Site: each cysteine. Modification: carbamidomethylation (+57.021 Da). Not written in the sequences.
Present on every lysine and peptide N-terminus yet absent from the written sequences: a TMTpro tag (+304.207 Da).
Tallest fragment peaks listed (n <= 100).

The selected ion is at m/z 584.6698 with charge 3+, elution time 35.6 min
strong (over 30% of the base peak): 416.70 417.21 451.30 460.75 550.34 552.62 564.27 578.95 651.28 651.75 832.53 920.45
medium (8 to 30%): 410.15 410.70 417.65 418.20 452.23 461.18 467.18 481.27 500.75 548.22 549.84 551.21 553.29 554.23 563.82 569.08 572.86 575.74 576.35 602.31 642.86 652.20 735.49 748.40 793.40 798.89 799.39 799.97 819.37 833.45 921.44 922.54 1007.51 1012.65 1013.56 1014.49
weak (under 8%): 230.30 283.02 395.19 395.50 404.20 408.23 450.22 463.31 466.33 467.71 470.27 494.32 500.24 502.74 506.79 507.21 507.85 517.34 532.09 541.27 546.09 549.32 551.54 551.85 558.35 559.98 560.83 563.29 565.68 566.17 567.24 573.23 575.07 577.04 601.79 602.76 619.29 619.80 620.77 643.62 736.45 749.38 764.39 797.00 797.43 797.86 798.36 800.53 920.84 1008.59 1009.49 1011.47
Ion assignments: {"451.30": "y1 +K", "550.34": "y2 +V", "735.49": "y4 +GQ", "832.53": "y5 +P", "416.70": "y5^2", "467.18": "y6^2 +T", "502.74": "y7^2 +A", "552.62": "y8^2 +V", "748.40": "b4", "819.37": "b5 +A", "410.70": "b5^2", "920.45": "b6 +T", "460.75": "b6^2", "602.31": "b9^2 +PGQ", "651.28": "b10^2 +V", "578.95": "precursor-H2O^3", "452.23": "y1 iso1", "551.21": "y2 iso1", "736.45": "y4 iso1", "749.38": "b4 iso1", "833.45": "y5 iso1"}
Interpretation: CPSVATPGQVK (confidence 99%)
Elemental formula: C64[13C]14H132N16[15N]4O22S
Calculated monoisotopic mass: 1750.9897 Da
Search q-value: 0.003
Species: Homo sapiens
Precursor neutral mass: 1750.988 Da

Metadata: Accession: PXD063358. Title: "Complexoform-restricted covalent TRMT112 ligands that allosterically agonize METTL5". Origin (species): Homo sapiens. Ramos cells treated with competitors (50 µM, 3 h) then alkyne probes (10 µM, 1 h); lysate click-conjugated to biotin-azide, streptavidin-enriched, on-bead trypsin digest, TMT labelled, fractionated; C18 nanoLC, Orbitrap MS3-based TMT quantification. Sample conditions: strain: Ramos; material: cells; extract: streptavidin enrichment of probe-labelled proteins (protein-directed ABPP); method: TMT multiplex, MS3, Orbitrap; multiplexed conditions: DMSO or competitors FWG-1A, FWG-1B, FWG-2A, FWG-2B (50 µM, 3 h) followed by alkyne probes FWG-3A, FWG-3B, FWG-4A, FWG-4B (10 µM, 1 h); fraction: 08. Digestion: trypsin. The technique used to fragment the peptides was CID. Fragment m/z values are accurate only to about 0.5.